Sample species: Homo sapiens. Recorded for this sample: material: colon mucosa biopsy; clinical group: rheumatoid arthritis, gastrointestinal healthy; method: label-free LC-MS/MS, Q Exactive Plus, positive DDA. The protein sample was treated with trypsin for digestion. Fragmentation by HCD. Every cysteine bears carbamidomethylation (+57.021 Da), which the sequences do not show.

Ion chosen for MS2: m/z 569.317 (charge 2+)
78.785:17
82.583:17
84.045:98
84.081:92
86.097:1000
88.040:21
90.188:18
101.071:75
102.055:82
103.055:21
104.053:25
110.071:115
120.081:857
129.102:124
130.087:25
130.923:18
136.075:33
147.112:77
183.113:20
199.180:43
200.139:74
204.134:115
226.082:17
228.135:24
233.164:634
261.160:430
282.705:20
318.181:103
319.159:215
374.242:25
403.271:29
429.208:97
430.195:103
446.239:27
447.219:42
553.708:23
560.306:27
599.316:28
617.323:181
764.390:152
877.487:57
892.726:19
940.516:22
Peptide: FLLFGLQN(deam)GK
Posterior probability: 70%
Could also be: FLLFGIQDGK (25%)
Precursor neutral mass: 1136.619 Da
What each peak is (first sequence):
84.045  immonium Q-NH3
84.081  immonium K-NH3
86.097  immonium L/I
101.071  immonium Q
120.081  immonium F
129.102  y1-H2O
130.087  y1-NH3
147.112  y1
204.134  y2
233.164  a2
261.160  b2
318.181  internal LFG
319.159  y3
374.242  b3
429.208  y4-H2O
430.195  y4-NH3
446.239  internal FGLQ
447.219  y4
560.306  y5
617.323  y6
764.390  y7
877.487  y8